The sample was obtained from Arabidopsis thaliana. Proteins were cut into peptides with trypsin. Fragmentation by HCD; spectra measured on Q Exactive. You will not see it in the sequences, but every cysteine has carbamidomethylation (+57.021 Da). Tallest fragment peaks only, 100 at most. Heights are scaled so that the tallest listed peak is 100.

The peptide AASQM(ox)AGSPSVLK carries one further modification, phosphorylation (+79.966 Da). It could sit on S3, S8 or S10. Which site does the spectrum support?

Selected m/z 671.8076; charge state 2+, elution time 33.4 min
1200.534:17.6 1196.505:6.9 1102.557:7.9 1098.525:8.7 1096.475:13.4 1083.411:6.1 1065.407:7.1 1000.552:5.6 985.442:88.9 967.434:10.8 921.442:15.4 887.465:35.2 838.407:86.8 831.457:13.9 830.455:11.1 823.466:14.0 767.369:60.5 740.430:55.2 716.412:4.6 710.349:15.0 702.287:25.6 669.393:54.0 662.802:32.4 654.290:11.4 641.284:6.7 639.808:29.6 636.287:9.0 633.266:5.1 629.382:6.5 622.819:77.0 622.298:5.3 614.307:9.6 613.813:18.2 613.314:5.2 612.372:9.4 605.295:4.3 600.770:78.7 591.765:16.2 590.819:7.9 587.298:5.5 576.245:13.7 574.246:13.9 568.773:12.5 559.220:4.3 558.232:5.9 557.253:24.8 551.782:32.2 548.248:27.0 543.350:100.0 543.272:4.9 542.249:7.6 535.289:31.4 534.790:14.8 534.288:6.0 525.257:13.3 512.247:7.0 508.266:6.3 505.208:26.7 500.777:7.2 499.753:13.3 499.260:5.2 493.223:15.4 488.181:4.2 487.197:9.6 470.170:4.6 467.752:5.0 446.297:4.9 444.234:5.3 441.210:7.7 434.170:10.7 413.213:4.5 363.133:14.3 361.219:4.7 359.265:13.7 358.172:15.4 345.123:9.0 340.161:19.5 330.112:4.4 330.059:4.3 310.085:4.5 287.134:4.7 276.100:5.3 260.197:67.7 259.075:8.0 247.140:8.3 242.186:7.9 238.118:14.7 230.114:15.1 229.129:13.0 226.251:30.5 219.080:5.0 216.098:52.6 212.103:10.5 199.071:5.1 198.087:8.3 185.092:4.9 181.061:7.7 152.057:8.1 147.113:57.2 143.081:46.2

S8 is the modified position, so the peptide reads AASQM(ox)AGS(ph)PSVLK. A modification at S8 accounts for y4+ at 446.297 and y5+ at 543.350, whereas one at S10 does not. There is a fit between b5+ at 505.208, y7+ at 767.369 and y8+ at 838.407 and S8, and none between b5+ at 505.208, y7+ at 767.369 and y8+ at 838.407 and S3.

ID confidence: 99%
Ion assignments:
- 143.081: b2+
- 147.113: y1+
- 185.092: internal-PS
- 198.087: internal-SQ-H2O
- 212.103: b3-H2O+
- 216.098: internal-SQ
- 219.080: internal-M(ox)A
- 230.114: b3+
- 242.186: y2-H2O+
- 260.197: y2+
- 276.100: internal-QM(ox)
- 287.134: internal-ASQ
- 340.161: b4-H2O+
- 345.123: internal-SQM(ox)-H2O
- 358.172: b4+
- 359.265: y3+
- 363.133: internal-SQM(ox)
- 434.170: internal-ASQM(ox)
- 441.210: b5-CH4SO+
- 444.234: y9-H3PO4++
- 446.297: y4+
- 487.197: b5-H2O+
- 488.181: b5-NH3+
- 493.223: y9++
- 505.208: b5+
- 508.266: y10-H3PO4++
- 512.247: b6-CH4SO+
- 525.257: y10-CH4SO++
- 543.350: y5+
- 548.248: y10-H2O++
- 551.782: y11-H3PO4++
- 557.253: y10++
- 558.232: b6-H2O+
- 559.220: b6-NH3+
- 568.773: y11-CH4SO++
- 576.245: b6+
- 587.298: y12-H3PO4++
- 591.765: y11-H2O++
- 600.770: y11++
- 612.372: y6-H3PO4+
- 622.819: prec-H3PO4++
- 633.266: b7+
- 636.287: y12++
- 639.808: prec-CH4SO++
- 662.802: prec-H2O++
- 669.393: y7-H3PO4+
- 702.287: b8-H3PO4+
- 710.349: y6+
- 740.430: y8-H3PO4+
- 767.369: y7+
- 838.407: y8+
- 887.465: y9-H3PO4+
- 921.442: y9-CH4SO+
- 967.434: y9-H2O+
- 985.442: y9+
- 1065.407: b11-H2O+
- 1083.411: b11+
- 1096.475: y10-NH3+
- 1098.525: b12-H3PO4+
- 1102.557: y11-H3PO4+
- 1196.505: b12+
- 1200.534: y11+